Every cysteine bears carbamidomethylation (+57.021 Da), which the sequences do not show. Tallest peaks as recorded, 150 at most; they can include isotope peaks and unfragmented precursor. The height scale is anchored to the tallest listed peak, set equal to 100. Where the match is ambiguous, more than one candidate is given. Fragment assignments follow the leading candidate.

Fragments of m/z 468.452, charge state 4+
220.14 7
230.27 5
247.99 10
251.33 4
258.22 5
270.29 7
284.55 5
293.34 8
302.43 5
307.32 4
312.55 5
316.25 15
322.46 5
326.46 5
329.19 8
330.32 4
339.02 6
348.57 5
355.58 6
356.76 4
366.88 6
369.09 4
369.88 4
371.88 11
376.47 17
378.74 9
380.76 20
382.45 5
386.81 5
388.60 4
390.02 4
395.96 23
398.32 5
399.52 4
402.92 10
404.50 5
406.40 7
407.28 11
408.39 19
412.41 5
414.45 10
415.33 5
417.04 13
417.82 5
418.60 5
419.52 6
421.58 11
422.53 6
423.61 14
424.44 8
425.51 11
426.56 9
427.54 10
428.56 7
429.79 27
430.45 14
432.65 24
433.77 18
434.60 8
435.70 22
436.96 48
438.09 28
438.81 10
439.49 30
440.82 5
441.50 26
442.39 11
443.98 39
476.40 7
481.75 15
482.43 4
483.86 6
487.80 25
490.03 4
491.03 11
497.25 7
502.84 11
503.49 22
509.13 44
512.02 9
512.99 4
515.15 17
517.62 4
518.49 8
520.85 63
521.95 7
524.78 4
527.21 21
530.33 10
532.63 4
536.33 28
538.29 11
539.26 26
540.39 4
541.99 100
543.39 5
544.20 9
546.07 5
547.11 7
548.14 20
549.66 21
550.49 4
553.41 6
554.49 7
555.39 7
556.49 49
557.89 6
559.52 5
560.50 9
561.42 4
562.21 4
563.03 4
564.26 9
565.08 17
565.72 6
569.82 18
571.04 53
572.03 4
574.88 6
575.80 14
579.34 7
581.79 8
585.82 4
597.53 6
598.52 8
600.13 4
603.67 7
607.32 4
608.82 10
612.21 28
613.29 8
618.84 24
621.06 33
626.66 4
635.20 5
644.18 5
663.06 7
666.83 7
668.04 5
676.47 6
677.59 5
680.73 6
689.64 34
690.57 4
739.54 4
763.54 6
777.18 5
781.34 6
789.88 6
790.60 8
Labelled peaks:
- y4, 539.26
- y8++, 520.85
- y9++ +A, 556.49
- y10++ +E, 621.06
- y11++ +H, 689.64
- y12+++ +M[+15.9949], 509.13
- y14+++ +SV, 571.04
- b2 +CS, 247.99
- b5++ +VM[+15.9949]H, 316.25
- b6++ +E, 380.76
- b10++, 598.52
- y4 13C, 540.39
Interpretation: CSVM[+15.9949]HEALHNHYTQK [firm, 99%]
Mods: oxidation on M4
Formula: C78H119N25O25S2
Matched intensity: 20%
Backbone bonds with an ion: 9 of 14
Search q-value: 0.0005
Measured neutral mass: 1869.779 Da
Order not shown by the fragments: L8-N10, Y12-K15

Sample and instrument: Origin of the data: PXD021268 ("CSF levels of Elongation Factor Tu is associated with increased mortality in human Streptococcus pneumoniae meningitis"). Sampled organism(s): Homo sapiens. The sample: material: cerebrospinal fluid; clinical group: pneumococcal meningitis; time: hospital admission, before antibiotics. Cleavage enzyme: trypsin. Tandem mass spectra were obtained on LTQ Orbitrap by means of CID fragmentation. MS2 resolution: low (0.5 m/z tolerance).